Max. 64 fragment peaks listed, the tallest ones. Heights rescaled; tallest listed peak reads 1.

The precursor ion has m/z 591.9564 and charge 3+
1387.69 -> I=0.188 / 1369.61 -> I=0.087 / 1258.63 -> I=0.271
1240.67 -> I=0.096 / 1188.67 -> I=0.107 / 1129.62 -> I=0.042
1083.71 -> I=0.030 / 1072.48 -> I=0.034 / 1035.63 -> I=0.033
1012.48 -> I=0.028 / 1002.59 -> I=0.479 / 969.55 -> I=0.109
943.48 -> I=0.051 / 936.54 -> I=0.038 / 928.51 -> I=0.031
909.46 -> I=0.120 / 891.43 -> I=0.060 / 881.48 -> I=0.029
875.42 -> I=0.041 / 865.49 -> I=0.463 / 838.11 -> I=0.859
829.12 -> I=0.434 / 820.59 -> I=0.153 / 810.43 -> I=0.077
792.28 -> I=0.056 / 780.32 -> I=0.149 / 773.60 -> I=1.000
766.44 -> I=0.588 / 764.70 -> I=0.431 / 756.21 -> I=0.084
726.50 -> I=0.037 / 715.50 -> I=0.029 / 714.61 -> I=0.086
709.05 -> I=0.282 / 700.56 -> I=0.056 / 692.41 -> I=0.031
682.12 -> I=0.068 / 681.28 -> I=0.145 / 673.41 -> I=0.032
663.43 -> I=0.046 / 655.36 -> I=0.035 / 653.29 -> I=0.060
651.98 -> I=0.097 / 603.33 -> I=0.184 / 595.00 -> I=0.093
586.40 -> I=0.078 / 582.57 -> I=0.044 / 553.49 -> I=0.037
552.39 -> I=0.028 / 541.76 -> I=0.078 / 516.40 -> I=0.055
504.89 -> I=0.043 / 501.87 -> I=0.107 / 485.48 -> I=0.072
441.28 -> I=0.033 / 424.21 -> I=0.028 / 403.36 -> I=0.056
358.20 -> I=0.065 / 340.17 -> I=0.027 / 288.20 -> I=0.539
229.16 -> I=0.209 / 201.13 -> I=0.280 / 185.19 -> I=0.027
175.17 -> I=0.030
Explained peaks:
m/z 175.17: y1 +R
m/z 288.20: y2 +L
m/z 403.36: y3 +D
m/z 516.40: y4 +L
m/z 603.33: y5 +S
m/z 766.44: y6 +Y
m/z 865.49: y7 +V
m/z 1002.59: y8 +H
m/z 501.87: y8 2+
m/z 1188.67: y9 +W
m/z 595.00: y9 2+
m/z 651.98: y10 2+ +N
m/z 709.05: y11 2+ +N
m/z 773.60: y12 2+ +E
m/z 838.11: y13 2+ +E
m/z 229.16: b2 +VE
m/z 358.20: b3 +E
m/z 909.46: b7
m/z 504.89: b8 2+ +V
m/z 1258.63: b10 +YS
m/z 829.12: y13-H2O 2+
m/z 340.17: b3-H2O
m/z 891.43: b7-H2O
m/z 1240.67: b10-H2O
m/z 201.13: a2
Matches:
1. VEENNWHVYSLDLR (0.99)
Modified residues: none
Chemical formula: C79H116N22O25
Theoretical neutral mass: 1772.8482 Da
Precursor mass error: -0.5 ppm
Share of listed intensity explained: 70%
Bond coverage: 13 of 13
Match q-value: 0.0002
Neutral mass: 1772.847 Da

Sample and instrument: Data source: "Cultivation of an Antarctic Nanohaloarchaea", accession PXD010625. Experimental condition: run type: fraction series; organism: Candidatus Nanohaloarchaeum antarcticus with Halorubrum lacusprofundi (enrichment co-culture); material: cells (whole cell protein extract); extract: SDS-PAGE gel slice, in-gel trypsin digest; fraction: gel slice 95-175 kDa. Protein cleavage by trypsin. MS/MS acquired on Orbitrap Fusion Lumos. Fragment masses are of low resolution, good to about 0.5 m/z.